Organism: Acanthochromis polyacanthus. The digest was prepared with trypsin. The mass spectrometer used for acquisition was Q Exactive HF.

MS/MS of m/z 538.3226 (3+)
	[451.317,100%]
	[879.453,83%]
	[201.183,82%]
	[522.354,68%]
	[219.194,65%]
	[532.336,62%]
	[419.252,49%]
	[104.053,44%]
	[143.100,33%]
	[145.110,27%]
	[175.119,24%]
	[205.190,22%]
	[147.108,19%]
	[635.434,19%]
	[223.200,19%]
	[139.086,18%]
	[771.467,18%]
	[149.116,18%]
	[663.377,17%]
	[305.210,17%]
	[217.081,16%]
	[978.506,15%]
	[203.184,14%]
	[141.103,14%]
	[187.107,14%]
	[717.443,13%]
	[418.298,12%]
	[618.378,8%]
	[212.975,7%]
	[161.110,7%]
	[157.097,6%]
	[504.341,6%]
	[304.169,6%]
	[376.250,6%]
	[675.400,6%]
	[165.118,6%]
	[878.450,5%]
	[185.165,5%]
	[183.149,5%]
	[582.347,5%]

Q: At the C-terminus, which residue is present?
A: Lysine (K)

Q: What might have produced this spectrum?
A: (itraq8)-NLMTDVLAK(itraq8) (confidence 0.99)

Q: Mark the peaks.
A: 104.053 (imm(M)), 217.081 (TD internal), 305.210 (cleaved tag), 419.252 (b1), 451.317 (y1), 504.341 (a2), 522.354 (y2), 532.336 (b2), 635.434 (y3), 663.377 (b3), 879.453 (b5), 978.506 (b6)

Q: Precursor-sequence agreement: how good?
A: m/z calculated: 538.3233. Resulting error: -1.2 ppm.

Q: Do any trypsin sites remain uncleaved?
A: Missed cleavages: none.

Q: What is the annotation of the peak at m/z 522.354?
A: The m/z 522.354 peak is y2, meaning the last 2 residues (AK), charge 1+.